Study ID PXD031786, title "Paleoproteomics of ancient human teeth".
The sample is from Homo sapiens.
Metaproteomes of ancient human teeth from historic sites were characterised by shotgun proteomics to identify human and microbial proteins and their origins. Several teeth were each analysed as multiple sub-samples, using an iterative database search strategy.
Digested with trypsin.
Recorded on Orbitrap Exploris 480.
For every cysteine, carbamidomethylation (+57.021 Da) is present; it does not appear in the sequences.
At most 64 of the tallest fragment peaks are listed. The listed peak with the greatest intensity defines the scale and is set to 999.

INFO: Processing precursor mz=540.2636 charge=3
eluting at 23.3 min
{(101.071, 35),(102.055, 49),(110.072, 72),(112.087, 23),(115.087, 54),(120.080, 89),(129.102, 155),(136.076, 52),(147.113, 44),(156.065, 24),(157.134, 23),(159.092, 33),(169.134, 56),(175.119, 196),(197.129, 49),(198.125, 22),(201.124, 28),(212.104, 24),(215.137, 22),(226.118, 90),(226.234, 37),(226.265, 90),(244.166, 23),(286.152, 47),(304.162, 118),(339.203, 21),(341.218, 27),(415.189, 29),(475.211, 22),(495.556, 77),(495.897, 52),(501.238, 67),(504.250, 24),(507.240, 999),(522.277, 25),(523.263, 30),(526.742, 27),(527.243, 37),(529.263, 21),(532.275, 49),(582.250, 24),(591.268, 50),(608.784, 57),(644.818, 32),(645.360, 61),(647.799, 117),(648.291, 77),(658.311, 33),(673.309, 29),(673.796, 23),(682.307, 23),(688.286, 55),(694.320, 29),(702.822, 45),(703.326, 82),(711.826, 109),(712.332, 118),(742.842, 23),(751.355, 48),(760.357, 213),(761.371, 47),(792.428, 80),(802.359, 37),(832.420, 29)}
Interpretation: VPQLEIVPNSAEER with a calcium ion in place of two protons (+37.947 Da); the site is not settled
Probability correct: 90%
Close rivals: none found
Source protein: Alpha-S1-casein (CSN1S1, P02662)
Residues: 121-134
Neutral mass: 1617.769 Da
Explained peaks:
{(101.071, 35) = immonium Q,(102.055, 49) = immonium E,(110.072, 72) = ?,(112.087, 23) = immonium R-NH3,(115.087, 54) = ?,(120.080, 89) = ?,(129.102, 155) = ?,(136.076, 52) = ?,(147.113, 44) = ?,(156.065, 24) = ?,(157.134, 23) = ?,(159.092, 33) = ?,(169.134, 56) = a2,(175.119, 196) = y1,(197.129, 49) = b2,(198.125, 22) = ?,(201.124, 28) = ?,(212.104, 24) = ?,(215.137, 22) = ?,(226.118, 90) = ?,(226.234, 37) = ?,(226.265, 90) = ?,(244.166, 23) = ?,(286.152, 47) = y2-H2O,(304.162, 118) = y2,(339.203, 21) = internal PQL,(341.218, 27) = ?,(415.189, 29) = y3-H2O,(475.211, 22) = ?,(495.556, 77) = ?,(495.897, 52) = ?,(501.238, 67) = ?,(504.250, 24) = y4,(507.240, 999) = y13^3+,(522.277, 25) = ?,(523.263, 30) = ?,(526.742, 27) = ?,(527.243, 37) = ?,(529.263, 21) = ?,(532.275, 49) = ?,(582.250, 24) = y10-H2O^2+,(591.268, 50) = y5,(608.784, 57) = ?,(644.818, 32) = ?,(645.360, 61) = ?,(647.799, 117) = y11^2+,(648.291, 77) = ?,(658.311, 33) = ?,(673.309, 29) = ?,(673.796, 23) = ?,(682.307, 23) = ?,(688.286, 55) = y6-NH3,(694.320, 29) = ?,(702.822, 45) = y12-H2O^2+,(703.326, 82) = y12-NH3^2+,(711.826, 109) = y12^2+,(712.332, 118) = y12^2+ isotope,(742.842, 23) = ?,(751.355, 48) = y13-H2O^2+,(760.357, 213) = y13^2+,(761.371, 47) = ?,(792.428, 80) = ?,(802.359, 37) = y7,(832.420, 29) = ?}